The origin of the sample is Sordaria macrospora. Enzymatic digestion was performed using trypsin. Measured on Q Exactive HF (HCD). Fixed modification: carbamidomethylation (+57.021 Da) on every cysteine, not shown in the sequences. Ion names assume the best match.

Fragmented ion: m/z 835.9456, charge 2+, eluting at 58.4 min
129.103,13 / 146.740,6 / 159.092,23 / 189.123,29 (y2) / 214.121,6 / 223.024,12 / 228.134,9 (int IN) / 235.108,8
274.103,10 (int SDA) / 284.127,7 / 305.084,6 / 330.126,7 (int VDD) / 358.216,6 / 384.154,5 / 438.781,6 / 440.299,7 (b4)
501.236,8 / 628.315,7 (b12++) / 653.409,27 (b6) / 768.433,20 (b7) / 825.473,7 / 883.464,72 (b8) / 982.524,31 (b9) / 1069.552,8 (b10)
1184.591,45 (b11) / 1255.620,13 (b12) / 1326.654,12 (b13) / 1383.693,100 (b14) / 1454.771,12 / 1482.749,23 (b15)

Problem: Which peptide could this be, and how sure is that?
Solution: RLGINVDDVSDAAGVLG, probability 0.99

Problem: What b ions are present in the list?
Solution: b4, b6, b7, b8, b9, b10, b11, b12, b13, b14 and b15.

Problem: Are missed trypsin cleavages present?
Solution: Yes, 1: after R1.

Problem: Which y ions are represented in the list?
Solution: y2.